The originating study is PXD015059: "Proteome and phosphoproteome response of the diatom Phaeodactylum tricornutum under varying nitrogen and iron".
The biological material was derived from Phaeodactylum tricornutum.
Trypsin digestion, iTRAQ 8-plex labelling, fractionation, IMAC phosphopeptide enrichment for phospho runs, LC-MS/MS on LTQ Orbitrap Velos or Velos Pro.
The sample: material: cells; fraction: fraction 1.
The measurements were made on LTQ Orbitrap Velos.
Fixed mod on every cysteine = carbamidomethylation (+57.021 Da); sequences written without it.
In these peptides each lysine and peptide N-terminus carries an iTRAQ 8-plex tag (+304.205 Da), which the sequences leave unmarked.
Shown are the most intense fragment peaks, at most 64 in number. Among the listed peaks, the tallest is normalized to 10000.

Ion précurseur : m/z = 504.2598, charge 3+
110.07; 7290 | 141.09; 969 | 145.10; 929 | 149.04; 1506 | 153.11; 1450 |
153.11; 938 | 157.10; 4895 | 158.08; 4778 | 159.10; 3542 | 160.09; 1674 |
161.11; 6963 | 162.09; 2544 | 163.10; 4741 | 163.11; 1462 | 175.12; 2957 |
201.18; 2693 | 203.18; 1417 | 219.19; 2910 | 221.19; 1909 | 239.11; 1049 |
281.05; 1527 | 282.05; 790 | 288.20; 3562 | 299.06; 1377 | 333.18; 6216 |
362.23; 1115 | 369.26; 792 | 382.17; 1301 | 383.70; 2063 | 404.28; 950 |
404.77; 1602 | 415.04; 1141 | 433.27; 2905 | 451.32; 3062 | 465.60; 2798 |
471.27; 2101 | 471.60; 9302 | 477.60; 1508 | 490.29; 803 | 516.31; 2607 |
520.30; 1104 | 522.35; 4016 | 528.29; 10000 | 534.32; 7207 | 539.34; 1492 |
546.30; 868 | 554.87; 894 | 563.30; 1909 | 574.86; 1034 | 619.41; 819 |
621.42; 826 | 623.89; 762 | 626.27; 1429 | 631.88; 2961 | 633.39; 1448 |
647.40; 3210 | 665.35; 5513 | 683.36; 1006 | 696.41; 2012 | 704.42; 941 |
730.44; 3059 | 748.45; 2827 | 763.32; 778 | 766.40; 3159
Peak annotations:
ion	m/z
y1	175.12
y2	288.20
y5	626.27
y6	763.32
y6^2	382.17
b1	362.23
b2	433.27
b3	534.32
b4	647.40
b5	748.45
y4-H3PO4	471.27
y5-H3PO4	528.29
y6-H3PO4	665.35
y6-H3PO4^2	333.18
y7-H3PO4	766.40
y7-H3PO4^2	383.70
b3-H2O	516.31
b5-H2O	730.44
b9-H3PO4^2	563.30
a4	619.41
precursor-H3PO4^3	471.60
internal TH	239.11
internal NS(ph)	282.05
immonium H	110.07
Possible peptides:
1. GATLTHGNS(ph)LR	99%
Molecular formula: C53[13C]7H104N20[15N]O22P
Explained intensity: 51%
Bonds covered: 8 of 10